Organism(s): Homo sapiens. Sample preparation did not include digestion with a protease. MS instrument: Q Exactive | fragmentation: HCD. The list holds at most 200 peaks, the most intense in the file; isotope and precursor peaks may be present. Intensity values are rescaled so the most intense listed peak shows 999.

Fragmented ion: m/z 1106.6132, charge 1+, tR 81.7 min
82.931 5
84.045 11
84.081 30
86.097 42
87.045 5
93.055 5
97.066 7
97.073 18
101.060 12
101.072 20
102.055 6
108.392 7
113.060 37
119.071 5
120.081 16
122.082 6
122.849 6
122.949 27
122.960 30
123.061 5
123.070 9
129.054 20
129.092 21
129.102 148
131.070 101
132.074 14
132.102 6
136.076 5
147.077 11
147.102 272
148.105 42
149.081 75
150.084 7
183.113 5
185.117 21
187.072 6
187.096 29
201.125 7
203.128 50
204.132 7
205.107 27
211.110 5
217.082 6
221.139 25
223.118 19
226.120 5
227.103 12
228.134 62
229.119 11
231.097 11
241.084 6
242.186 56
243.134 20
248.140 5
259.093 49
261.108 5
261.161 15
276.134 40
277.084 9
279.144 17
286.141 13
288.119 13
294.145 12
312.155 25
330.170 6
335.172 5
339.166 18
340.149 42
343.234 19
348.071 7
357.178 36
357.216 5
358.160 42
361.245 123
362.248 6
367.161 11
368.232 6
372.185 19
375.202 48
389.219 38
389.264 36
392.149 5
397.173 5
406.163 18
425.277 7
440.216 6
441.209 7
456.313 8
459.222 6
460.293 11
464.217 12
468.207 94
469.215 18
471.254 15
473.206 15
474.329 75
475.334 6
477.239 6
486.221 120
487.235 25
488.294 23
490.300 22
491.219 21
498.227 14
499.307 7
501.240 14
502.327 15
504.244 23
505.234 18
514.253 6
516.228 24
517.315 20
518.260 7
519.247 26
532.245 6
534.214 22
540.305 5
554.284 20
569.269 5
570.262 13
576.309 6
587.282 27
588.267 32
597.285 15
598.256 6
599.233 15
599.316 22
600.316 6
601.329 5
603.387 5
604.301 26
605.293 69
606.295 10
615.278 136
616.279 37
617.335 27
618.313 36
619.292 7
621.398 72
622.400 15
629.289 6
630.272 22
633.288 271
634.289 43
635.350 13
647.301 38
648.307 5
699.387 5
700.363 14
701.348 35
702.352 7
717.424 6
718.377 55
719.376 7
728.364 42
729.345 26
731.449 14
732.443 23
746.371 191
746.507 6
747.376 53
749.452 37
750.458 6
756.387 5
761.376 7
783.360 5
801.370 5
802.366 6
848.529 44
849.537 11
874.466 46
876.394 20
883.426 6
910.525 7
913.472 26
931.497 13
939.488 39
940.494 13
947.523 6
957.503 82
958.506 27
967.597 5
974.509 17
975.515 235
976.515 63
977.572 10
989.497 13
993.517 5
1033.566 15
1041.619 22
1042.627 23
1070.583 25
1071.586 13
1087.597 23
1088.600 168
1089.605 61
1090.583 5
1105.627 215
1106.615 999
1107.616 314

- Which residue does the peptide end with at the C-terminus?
  Leucine or isoleucine (L/I)

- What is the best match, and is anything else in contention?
  EEVQFLKTL, probability 0.99

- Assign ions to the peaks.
  parent+ = 1106.615, parent+ isotope = 1107.616, b5+ = 633.288, b8+ = 975.515, b6+ = 746.371, parent-H2O+ = 1088.600, b5-H2O+ = 615.278, y3+ = 361.245, b4+ = 486.221, b4-H2O+ = 468.207, b8-H2O+ = 957.503, y4+ = 474.329, y5+ = 621.398, a5+ = 605.293, b8+ isotope = 976.515, int. VQ = 228.134, parent-H2O+ isotope = 1089.605, int. LK = 242.186, a6+ = 718.377, b6+ isotope = 747.376, b2+ = 259.093, int. VQF = 375.202, b7+ = 874.466, y7+ = 848.529, b5+ isotope = 634.289, b6-H2O+ = 728.364, b3+ = 358.160, imm(L/I) = 86.097, int. QF = 276.134, int. QFL = 389.219, b5-H2O+ isotope = 616.279, y6+ = 749.452, int. EVQ = 357.178, imm(K-NH3) = 84.081, b8-H2O+ isotope = 958.506, b6-NH3+ = 729.345, int. EVQF = 504.244, int. FLKT = 490.300, imm(Q) = 101.072, int. QFLK = 517.315, y3-H2O+ = 343.234, int. EVQ-H2O = 339.166, b4-H2O+ isotope = 469.215, imm(F) = 120.081, int. FL = 261.161, y5+ isotope = 622.400, y6-H2O+ = 731.449, int. EV = 229.119, imm(E-H2O) = 84.045, a2+ = 231.097, y7+ isotope = 849.537, a5+ isotope = 606.295, y8+ = 977.572, y4-H2O+ = 456.313, a6+ isotope = 719.376, int. EV-CO = 201.125, y6+ isotope = 750.458, a8+ = 947.523, y1+ = 132.102, a1+ = 102.055, y3+ isotope = 362.248, y4+ isotope = 475.334, int. EV-H2O = 211.110, y5-H2O+ = 603.387, int. QF-CO = 248.140

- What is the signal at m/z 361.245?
  What appears at m/z 361.245 is y3+, namely the last 3 residues (KTL), charge 1+.

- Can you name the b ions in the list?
  b2, b3, b4, b5, b6, b7 and b8.